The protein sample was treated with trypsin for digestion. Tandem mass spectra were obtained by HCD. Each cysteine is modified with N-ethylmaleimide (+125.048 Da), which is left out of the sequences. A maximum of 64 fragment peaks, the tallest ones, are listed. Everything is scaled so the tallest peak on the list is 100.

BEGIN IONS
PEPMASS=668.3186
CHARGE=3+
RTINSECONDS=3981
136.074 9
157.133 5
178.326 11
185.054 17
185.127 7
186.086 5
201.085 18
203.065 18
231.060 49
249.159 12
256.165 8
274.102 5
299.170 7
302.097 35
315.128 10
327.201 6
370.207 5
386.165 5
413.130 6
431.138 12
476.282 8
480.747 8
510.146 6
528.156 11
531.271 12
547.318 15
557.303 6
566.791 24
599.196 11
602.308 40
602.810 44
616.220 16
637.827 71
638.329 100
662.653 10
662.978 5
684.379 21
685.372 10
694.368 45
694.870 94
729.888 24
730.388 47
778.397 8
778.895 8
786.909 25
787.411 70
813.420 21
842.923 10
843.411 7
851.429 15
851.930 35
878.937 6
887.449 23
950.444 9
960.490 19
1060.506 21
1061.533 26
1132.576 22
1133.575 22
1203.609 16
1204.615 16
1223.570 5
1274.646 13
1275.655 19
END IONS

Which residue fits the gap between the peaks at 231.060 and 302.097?
The observed gap, 71.037, agrees with the residue mass of alanine (A), 71.037.

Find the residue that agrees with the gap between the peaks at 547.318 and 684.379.
That is a gap of 137.061, so it matches histidine (H) (residue mass 137.059).

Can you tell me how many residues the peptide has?
It has 19 residues.

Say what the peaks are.
476.282 [y(4)] | 547.318 [y(5) +A] | 684.379 [y(6) +H] | 813.420 [y(7) +E] | 960.490 [y(8) +F] | 480.747 [y(8)^2+] | 1061.533 [y(9) +T] | 531.271 [y(9)^2+] | 1132.576 [y(10) +A] | 566.791 [y(10)^2+] | 1203.609 [y(11) +A] | 602.308 [y(11)^2+] | 1274.646 [y(12) +A] | 637.827 [y(12)^2+] | 694.368 [y(13)^2+ +L] | 729.888 [y(14)^2+ +A] | 786.909 [y(15)^2+ +N] | 851.429 [y(16)^2+ +E] | 231.060 [b(2) +DD] | 302.097 [b(3) +A] | 431.138 [b(4) +E] | 616.220 [b(6) +NA] | 778.397 [y(15)-17^2+] | 842.923 [y(16)-17^2+] | 413.130 [b(4)-18] | 528.156 [b(5)-17] | 599.196 [b(6)-17] | 203.065 [a(2)] | 274.102 [a(3)] | 157.133 [AL-28 internal] | 185.127 [AL internal] | 186.086 [NA internal] | 201.085 [AE internal] | 256.165 [ALA internal] | 299.170 [NAL internal] | 315.128 [AEN internal] | 327.201 [ALAA internal] | 370.207 [NALA internal] | 386.165 [AENA internal] | 602.810 [y(11)^2+ isotope] | 638.329 [y(12)^2+ isotope] | 778.895 [y(15)-17^2+ isotope] | 1133.575 [y(10) isotope] | 1204.615 [y(11) isotope] | 1275.655 [y(12) isotope]

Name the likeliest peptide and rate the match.
DDAENALAAATFEHATLSR - 99%

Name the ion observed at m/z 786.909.
The m/z 786.909 peak is y(15)^2+, meaning the last 15 residues (NALAAATFEHATLSR), charge 2+.

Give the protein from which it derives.
Proteophosphoglycan ppg4 (AAT19DRAFT_9921, A0A2T0A1C1, Rhodotorula toruloides), residues 1331 to 1349 (not unique: other genes encoding it, 2).